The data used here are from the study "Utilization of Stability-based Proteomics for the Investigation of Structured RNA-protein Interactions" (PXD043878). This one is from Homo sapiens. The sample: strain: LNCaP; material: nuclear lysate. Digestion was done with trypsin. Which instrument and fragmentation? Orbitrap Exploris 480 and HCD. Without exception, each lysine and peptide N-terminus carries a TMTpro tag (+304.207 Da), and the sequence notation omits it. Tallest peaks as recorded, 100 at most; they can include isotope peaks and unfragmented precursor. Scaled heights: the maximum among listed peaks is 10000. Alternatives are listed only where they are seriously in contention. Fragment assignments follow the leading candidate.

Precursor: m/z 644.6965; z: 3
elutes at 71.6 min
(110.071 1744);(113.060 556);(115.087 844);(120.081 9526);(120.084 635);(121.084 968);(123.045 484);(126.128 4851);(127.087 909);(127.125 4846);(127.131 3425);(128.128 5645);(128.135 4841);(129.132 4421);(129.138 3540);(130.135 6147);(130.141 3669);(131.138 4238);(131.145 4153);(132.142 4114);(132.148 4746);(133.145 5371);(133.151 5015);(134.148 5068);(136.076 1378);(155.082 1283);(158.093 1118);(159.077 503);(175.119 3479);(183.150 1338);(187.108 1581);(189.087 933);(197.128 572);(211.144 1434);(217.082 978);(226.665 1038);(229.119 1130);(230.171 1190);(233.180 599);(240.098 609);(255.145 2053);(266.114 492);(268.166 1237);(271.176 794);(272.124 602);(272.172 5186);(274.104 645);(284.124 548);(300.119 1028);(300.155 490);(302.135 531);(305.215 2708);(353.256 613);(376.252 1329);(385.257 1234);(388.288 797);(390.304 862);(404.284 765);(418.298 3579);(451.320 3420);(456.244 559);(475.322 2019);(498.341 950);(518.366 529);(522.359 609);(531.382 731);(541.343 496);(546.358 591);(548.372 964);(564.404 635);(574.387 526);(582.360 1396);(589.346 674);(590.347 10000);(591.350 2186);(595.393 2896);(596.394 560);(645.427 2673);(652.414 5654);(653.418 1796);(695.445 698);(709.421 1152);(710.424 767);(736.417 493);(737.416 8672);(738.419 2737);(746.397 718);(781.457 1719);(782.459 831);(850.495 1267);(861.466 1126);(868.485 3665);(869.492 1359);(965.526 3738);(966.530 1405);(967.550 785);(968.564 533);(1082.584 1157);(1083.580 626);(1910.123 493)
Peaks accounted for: {"590.347": "b3", "120.081": "F immonium", "737.416": "b4", "130.135": "tag reporter", "652.414": "y6", "128.128": "tag reporter", "133.145": "tag reporter", "272.172": "y2", "134.148": "tag reporter", "133.151": "tag reporter", "126.128": "tag reporter", "127.125": "tag reporter", "128.135": "tag reporter", "132.148": "tag reporter", "129.132": "tag reporter", "131.138": "tag reporter", "131.145": "tag reporter", "132.142": "tag reporter", "965.526": "b6", "130.141": "tag reporter", "868.485": "y8", "418.298": "b1", "129.138": "tag reporter", "175.119": "y1", "127.131": "tag reporter", "595.393": "y5", "738.419": "b4+i", "305.215": "whole tag", "591.350": "b3+i", "255.145": "y2-NH3", "475.322": "b2", "653.418": "y6+i", "781.457": "y7", "187.108": "internal VS", "211.144": "internal PL", "966.530": "b6+i", "869.492": "y8+i", "183.150": "internal PL-CO", "155.082": "internal GP", "850.495": "b5", "268.166": "internal GPL", "385.257": "y3", "1082.584": "y10", "709.421": "a4", "229.119": "internal ID", "158.093": "y1-NH3", "217.082": "internal SE", "121.084": "F immonium+i", "498.341": "y4", "189.087": "internal SE-CO", "127.087": "internal GP-CO", "390.304": "a1", "782.459": "y7+i", "967.550": "y9", "710.424": "a4+i", "274.104": "internal SEG", "1083.580": "y10+i", "596.394": "y5+i", "284.124": "internal EGP", "302.135": "internal DVS", "266.114": "internal EGP-H2O"}
Rank 1: IGDFIDVSEGPLIPR
Confidence: confident, 99%
Also possible: none in contention
Modifications: only the fixed ones; Calculated monoisotopic mass: 1931.0689 Da; Error: -0.6 ppm; Explained intensity: 83%; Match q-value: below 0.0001; Order not shown by the fragments: none